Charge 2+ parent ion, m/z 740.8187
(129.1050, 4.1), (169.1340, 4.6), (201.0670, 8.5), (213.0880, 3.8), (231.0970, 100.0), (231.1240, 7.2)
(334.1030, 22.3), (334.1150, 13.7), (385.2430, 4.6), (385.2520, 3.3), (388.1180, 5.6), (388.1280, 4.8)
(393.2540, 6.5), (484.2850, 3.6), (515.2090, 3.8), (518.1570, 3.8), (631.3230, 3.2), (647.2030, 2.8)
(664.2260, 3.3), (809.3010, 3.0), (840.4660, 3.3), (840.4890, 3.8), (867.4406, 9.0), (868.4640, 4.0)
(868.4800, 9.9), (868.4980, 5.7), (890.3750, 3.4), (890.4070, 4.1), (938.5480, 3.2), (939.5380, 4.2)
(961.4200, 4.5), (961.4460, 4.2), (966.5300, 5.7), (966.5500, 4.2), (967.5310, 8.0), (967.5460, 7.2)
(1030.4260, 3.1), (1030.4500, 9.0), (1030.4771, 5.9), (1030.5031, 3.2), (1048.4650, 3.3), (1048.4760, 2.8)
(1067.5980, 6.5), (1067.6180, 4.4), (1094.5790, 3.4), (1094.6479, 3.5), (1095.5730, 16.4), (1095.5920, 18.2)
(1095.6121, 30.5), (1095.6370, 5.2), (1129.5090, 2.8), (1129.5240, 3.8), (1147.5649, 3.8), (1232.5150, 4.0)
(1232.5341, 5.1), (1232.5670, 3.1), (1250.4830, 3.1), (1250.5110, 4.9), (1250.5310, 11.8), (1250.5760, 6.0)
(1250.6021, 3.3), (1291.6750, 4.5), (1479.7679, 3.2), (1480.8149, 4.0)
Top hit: LIQEM(+15.99)SGDASVCPD
Confidence: confident, 99%
Alternative assignments: none close
Molecular formula: C59H97N15O25S2 | Theoretical neutral mass: 1479.6221 Da | Explained intensity: 37% | Cleavages seen: 7 of 13 | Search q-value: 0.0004 | Protein: Semaphorin-4D (SEMA4D, Q92854) | Protein positions: 542-555 | Organism: Homo sapiens
Ions assigned:
* 231.0970 = y2
* 334.1030 = y3
* 484.2850 = b4
* 631.3230 = b5
* 890.4070 = b8
* 961.4200 = b9
* 1048.4650 = b10
* 1250.5310 = b12
* 213.0880 = y2-H2O
* 1030.4500 = b10-H2O
* 1129.5240 = b11-H2O
* 1232.5341 = b12-H2O

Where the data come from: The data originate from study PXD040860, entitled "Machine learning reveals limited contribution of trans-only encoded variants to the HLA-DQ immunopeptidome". The material is from Homo sapiens. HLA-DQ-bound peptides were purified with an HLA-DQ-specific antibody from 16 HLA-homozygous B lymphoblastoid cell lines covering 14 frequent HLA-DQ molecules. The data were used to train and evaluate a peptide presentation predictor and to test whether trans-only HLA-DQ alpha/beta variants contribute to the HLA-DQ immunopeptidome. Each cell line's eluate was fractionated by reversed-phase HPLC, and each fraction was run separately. Recorded for this sample: run type: fraction series; strain: IHW09090; material: HLA-homozygous B lymphoblastoid cells; medium: RPMI with 15% fetal bovine serum and sodium pyruvate; extract: HLA-DQ-bound peptides (SPVL3 antibody affinity eluate); fraction: RP-HPLC fraction 20. Proteolytic digestion was not part of the sample preparation. The instrument in this experiment was TripleTOF 5600.